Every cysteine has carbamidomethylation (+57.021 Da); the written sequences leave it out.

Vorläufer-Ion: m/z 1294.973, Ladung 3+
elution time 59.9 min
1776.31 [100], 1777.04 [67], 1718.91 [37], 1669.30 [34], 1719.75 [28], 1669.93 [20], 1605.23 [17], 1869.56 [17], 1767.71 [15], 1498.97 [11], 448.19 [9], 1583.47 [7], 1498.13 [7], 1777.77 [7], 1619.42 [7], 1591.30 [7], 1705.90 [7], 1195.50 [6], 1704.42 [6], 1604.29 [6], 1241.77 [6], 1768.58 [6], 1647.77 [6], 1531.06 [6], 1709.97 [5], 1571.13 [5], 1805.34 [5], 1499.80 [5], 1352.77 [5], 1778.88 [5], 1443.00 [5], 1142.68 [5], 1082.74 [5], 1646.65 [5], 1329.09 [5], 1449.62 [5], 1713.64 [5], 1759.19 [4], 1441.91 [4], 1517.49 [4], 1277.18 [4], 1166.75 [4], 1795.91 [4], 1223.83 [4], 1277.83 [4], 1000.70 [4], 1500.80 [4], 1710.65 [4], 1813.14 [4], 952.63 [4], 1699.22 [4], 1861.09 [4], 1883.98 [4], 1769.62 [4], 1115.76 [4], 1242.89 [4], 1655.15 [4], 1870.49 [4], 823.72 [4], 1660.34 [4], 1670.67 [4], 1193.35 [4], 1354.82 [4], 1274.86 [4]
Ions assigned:
448.19	y(4)+
1142.68	y(9)+
1498.97	y(12)+ +PMQ
1883.98	y(16)+
1441.91	b(13)+
1193.35	b(22)++
1531.06	b(27)++
1604.29	b(28)++ +F
1669.30	b(29)++ +E
1776.31	b(31)++ +VN[Deamidated]
1223.83	b(11)-H2O+
1499.80	y(12)+ iso1
Suggested sequence: SQLMGIITRLQSLQETAEAANEPMQRYFEVN[Deamidated]GEK - tentative; else SQLMGIITRLQSLQETAEAANEPMQR[Deamidated]YFEVNGEK - doubtful; else SQLMGIITRLQSLQETAEAANEPMQ[Deamidated]RYFEVNGEK - doubtful

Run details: Sample from Bacillus subtilis subsp. subtilis str. 168. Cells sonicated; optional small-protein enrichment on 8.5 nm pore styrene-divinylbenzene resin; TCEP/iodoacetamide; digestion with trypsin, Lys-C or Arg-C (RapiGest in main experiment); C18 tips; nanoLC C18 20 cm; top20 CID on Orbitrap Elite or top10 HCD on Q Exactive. Experimental condition: strain: 168 trp+; material: cells (intracellular proteins); extract: Lys-C digest; method: LTQ Orbitrap Elite, CID. Proteins were proteolysed with trypsin. Peptide fragmentation: CID. Low-resolution MS/MS; allow 0.5 m/z on fragment masses.